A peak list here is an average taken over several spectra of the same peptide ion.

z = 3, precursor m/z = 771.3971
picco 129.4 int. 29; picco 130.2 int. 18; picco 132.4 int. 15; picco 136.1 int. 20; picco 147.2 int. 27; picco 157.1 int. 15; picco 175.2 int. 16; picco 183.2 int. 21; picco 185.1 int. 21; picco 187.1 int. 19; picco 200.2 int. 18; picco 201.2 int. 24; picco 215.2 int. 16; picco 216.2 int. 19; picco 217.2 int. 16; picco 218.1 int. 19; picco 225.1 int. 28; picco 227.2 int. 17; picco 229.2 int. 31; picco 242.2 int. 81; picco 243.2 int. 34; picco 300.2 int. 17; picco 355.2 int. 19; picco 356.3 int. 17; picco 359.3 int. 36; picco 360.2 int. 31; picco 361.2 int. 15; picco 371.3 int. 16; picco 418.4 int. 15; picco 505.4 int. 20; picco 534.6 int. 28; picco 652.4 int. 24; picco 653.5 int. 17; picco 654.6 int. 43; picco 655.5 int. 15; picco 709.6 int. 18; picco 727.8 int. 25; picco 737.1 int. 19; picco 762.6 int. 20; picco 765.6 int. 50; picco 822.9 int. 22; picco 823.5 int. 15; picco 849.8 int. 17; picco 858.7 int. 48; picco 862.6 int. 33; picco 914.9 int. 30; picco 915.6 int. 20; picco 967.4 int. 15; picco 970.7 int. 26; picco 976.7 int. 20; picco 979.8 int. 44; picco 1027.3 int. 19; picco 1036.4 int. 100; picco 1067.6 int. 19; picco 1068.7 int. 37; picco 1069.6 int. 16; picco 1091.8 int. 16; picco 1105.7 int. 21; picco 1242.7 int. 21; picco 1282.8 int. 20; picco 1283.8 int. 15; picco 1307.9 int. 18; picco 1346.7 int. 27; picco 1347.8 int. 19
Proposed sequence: IQLELAN(+0.98)GTEHENPIFSSIAK
How sure: 99%
Runners-up: none found
Mods: deamidation on N7 | Molecular formula: C102H162N26O35 | Theoretical neutral mass: 2311.1696 Da | Explained intensity: 40% | Bonds covered: 15 of 20 | Order taken from the database: I1-Q2, N7-G8, T9-E10, P14-I15, S18-I19
Fragment assignments: 147.2: y1; 200.2: y2-H2O; 201.2: y2-NH3; 218.1: y2; 242.2: b2; 355.2: b3; 418.4: y4; 505.4: y5; 652.4: y6; 737.1: y13++; 822.9: y15++; 858.7: y16++; 862.6: y8; 914.9: y17++; 970.7: y18-H2O++; 976.7: y9; 979.8: y18++; 1036.4: y19++; 1105.7: y10; 1242.7: y11

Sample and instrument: Sampled organism(s): Zea mays. Fragmentation type: HCD. Fragment tolerance: 0.5 m/z.